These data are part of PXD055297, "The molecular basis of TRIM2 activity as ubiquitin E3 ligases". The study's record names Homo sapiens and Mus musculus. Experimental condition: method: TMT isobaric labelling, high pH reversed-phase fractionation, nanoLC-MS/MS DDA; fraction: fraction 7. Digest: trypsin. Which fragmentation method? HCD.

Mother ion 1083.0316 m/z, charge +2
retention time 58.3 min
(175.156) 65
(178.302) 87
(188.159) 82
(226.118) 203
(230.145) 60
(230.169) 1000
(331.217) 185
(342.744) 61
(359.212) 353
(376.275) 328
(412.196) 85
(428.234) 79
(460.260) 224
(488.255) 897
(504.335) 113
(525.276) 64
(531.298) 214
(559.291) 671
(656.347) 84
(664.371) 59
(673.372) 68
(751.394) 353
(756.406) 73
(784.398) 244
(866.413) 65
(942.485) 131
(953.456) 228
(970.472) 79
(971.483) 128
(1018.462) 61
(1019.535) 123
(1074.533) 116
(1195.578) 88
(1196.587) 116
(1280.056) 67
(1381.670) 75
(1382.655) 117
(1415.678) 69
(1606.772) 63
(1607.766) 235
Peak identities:
226.12: int(PQ)
230.17: intact tag
331.22: a1
359.21: b1
376.28: y1
412.20: int(PQW)
460.26: a2
488.26: b2
504.34: y2
531.30: a3
559.29: b3
656.35: b4
664.37: y3
751.39: y4
756.41: a5
784.40: b5
866.41: y5
942.49: a6
953.46: y6
970.47: b6
1074.53: precursor-NH3++
1195.58: y8
1196.59: y8 13C
1381.67: y9
1606.77: y11
What it could be:
1. [+229.1629]-EEAPQWLESDSC[+57.0215]QK[+229.1629]	confident, 99%
Modifications: a TMT 6/10/11-plex tag on the N-terminus, carbamidomethylation on C12 and a TMT 6/10/11-plex tag on K14 | Chemical formula: C87[13C]8H147N21[15N]2O32S | Precursor error: -1.2 ppm | Bond coverage: 12 of 13 | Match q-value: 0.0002 | Observed mass: 2164.049 Da | Residues the ladder does not order: L7-E8